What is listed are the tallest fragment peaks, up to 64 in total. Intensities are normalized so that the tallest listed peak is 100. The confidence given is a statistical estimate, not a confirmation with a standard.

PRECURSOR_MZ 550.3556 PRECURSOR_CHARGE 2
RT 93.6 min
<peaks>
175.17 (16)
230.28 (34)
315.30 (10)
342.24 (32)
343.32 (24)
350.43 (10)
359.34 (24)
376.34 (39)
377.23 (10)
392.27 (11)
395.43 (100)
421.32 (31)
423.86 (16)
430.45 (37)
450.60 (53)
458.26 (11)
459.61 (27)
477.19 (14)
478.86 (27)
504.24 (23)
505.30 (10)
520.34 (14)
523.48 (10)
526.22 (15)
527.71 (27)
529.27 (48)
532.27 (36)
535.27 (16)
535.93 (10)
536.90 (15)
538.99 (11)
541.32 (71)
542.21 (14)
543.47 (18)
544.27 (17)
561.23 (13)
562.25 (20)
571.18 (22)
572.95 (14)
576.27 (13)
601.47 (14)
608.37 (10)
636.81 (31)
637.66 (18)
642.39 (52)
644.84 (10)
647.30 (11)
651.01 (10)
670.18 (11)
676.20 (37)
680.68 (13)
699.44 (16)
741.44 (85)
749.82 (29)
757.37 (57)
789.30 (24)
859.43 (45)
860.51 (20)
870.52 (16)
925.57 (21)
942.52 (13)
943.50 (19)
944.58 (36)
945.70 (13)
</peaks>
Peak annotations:
741.44	b5+
541.32	precursor-H2O++
757.37	y7+
642.39	b4+
529.27	b3+
571.18	y5+
925.57	b7+
175.17	y1+
458.26	y4+
315.30	a1+
Call: [TMT6plex]-LSVLVPSR 0.85
Mods: a TMT 6/10/11-plex tag on the N-terminus | Formula: C47[13C]4H91N12[15N]O13 | Calculated monoisotopic mass: 1098.6964 Da | Explained intensity: 25% | Cleavages seen: 5 of 7 | Residues the ladder does not order: S2-V3, P6-S7

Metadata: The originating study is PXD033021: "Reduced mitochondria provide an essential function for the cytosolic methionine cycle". Organism: Paratrimastix pyriformis. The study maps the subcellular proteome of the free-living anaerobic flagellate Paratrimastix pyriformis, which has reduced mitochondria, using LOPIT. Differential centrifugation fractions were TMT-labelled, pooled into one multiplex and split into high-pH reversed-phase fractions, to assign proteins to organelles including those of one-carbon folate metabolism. The proteins underwent trypsin digestion. For these measurements the instrument was Orbitrap Fusion and fragmentation was done by CID. Fragments were measured at unit resolution, so match them within 0.5 m/z.